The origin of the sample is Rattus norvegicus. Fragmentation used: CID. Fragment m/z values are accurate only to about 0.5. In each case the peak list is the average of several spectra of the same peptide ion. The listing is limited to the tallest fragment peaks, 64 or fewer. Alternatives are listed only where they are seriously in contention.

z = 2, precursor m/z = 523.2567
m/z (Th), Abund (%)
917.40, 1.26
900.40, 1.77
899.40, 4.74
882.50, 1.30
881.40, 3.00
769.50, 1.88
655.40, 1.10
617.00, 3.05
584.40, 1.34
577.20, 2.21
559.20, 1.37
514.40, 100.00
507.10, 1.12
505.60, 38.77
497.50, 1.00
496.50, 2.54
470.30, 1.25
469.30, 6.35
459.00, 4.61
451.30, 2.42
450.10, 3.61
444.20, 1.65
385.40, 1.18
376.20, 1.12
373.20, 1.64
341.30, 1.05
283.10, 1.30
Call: EFNADKGHK
Confidence: almost certain, 99%
Mods: none | Theoretical neutral mass: 1044.4989 Da | Matched intensity: 65% | From protein: Complement C3 (C3, P01026) | Protein positions: 96-104 | Taxon: Rattus norvegicus | Stretches of unproven order: F2-D5, K6-H8
Labelled peaks: 514.40 [p-H2O²⁺], 469.30 [y4], 899.40 [b8], 459.00 [y8²⁺], 881.40 [b8-H2O], 577.20 [b5], 900.40 [b8+i], 882.50 [b8-H2O+i], 470.30 [y4+i]